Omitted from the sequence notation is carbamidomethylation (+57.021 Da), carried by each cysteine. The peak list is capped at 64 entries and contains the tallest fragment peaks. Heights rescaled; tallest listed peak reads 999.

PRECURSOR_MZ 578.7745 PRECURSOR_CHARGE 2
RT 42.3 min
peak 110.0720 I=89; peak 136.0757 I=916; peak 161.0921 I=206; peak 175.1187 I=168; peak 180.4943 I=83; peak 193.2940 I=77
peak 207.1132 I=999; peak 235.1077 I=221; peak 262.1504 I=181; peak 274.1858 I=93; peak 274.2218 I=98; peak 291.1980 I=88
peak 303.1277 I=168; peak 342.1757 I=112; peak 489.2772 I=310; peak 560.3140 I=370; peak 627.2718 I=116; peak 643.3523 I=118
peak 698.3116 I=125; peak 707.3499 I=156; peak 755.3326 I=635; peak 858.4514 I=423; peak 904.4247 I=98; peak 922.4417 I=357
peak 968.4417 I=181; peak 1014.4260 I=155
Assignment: AYGGTM(ox)AGSAVR
Est. probability: 0.99
Elemental formula: C47H77N15O17S
Theoretical neutral mass: 1155.5343 Da
Precursor mass error: +0.2 ppm
Intensity explained: 58%
Bonds covered: 6 of 11
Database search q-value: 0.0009
Neutral mass: 1155.534 Da
Stretches of unproven order: A1-Y2, G3-T5, G8-A10
Fragment ions: 175.1187 [y_1], 274.1858 [y_2], 489.2772 [y_5], 560.3140 [y_6], 707.3499 [y_7], 922.4417 [y_10], 235.1077 [b_2], 643.3523 [y_7-CH4SO], 904.4247 [y_10-H2O], 207.1132 [a_2], 136.0757 [imm(Y)]

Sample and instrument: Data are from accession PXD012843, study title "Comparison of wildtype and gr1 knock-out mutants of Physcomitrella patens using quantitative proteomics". The sample under study is from Physcomitrium patens. Sample conditions: material: protonema; treatment: high light; time: 1 h; mixed genotypes: wild type background (plastid roGFP2 sensor line) and gr1 knockout. Enzyme: trypsin. Instrument: Q Exactive (fragmentation by HCD).